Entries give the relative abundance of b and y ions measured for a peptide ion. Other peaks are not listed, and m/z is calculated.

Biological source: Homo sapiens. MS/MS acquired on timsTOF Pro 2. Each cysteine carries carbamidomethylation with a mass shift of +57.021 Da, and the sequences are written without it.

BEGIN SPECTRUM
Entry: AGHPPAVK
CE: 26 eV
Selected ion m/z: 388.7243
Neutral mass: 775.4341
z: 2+
mass/charge|rel. int.|ion
266.125|419|b3
317.218|160|y3
363.178|148|b4
414.271|276|y4
460.230|167|b5
511.324|999|y5
531.267|295|b6
630.336|79|b7
648.383|92|y6
705.404|98|y7
END SPECTRUM

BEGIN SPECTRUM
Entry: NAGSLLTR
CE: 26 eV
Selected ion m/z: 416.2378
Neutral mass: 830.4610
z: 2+
mass/charge|rel. int.|ion
243.109|336|b3
276.167|481|y2
389.251|281|y3
502.335|268|y4
556.309|232|b6
589.367|218|y5
646.388|999|y6
717.425|636|y7
END SPECTRUM

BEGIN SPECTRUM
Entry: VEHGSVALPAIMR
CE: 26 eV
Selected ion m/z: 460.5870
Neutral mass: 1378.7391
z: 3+
mass/charge|rel. int.|ion
229.118|48|b2
294.170|91|y5++
306.159|37|y2
350.712|93|y6++
366.177|60|b3
419.243|99|y3
423.199|93|b4
445.740|102|b9++
490.281|410|y4
510.231|100|b5
576.321|68|y11++
587.333|999|y5
603.321|76|b12++
609.299|155|b6
680.336|506|b7
700.417|90|y6
771.455|87|y7
793.420|80|b8
END SPECTRUM

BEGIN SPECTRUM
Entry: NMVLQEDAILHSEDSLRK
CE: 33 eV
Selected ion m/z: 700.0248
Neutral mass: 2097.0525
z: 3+
mass/charge|rel. int.|ion
345.159|485|b3
503.330|248|y4
634.852|549|y11++
747.400|150|y6
756.886|294|y13++
820.916|537|y14++
841.888|393|b15++
877.458|999|y15++
901.408|358|b8
926.992|549|y16++
1084.575|312|y9
END SPECTRUM

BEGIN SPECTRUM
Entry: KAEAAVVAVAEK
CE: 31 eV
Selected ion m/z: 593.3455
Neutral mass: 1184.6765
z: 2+
mass/charge|rel. int.|ion
276.155|491|y2
329.182|301|b3
347.193|307|y3
400.219|715|b4
446.261|325|y4
471.256|485|b5
517.298|999|y5
570.325|561|b6
616.366|360|y6
669.393|508|b7
715.435|686|y7
740.430|83|b8
786.472|296|y8
839.499|426|b9
857.509|455|y9
910.536|514|b10
986.552|839|y10
1039.578|177|b11
1057.589|396|y11
END SPECTRUM